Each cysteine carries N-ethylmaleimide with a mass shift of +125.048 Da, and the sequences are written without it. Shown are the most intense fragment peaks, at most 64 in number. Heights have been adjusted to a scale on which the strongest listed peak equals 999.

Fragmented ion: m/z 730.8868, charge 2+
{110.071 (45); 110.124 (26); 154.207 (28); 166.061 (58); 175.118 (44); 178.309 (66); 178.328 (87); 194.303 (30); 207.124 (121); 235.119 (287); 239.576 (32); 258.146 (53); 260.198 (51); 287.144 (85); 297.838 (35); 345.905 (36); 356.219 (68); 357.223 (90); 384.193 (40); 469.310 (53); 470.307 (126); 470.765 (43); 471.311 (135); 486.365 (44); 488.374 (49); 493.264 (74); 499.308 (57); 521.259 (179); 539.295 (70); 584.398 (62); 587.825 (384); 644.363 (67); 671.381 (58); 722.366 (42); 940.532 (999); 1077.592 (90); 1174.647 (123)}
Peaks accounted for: 175.118 y_1, 499.308 y_4, 671.381 y_6, 940.532 y_9, 470.765 y_9++, 1077.592 y_10, 539.295 y_10++, 1174.647 y_11, 587.825 y_11++, 644.363 y_12++, 287.144 b_2, 384.193 b_3, 521.259 b_4, 493.264 a_4, 722.366 precursor-NH3++, 207.124 int. PH-CO, 235.119 int. PH, 110.071 imm(H)
Shortlist:
  (ac)-MLPHPATATPNLR (secure, 99%)
Modified residues: acetylation on the N-terminus | Bonds covered: 7 of 12 | Precursor neutral mass: 1459.759 Da | Stretches of unproven order: P5-T7, A8-T9, P10-L12

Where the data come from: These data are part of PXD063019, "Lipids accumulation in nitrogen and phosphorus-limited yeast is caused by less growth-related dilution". Species listed for the study: Yarrowia lipolytica and Rhodotorula toruloides. Sample details: strain: IFO0880; material: cells; method: label-free data-dependent acquisition, Orbitrap Fusion Lumos. The peptides result from digestion with trypsin. Fragmentation | HCD.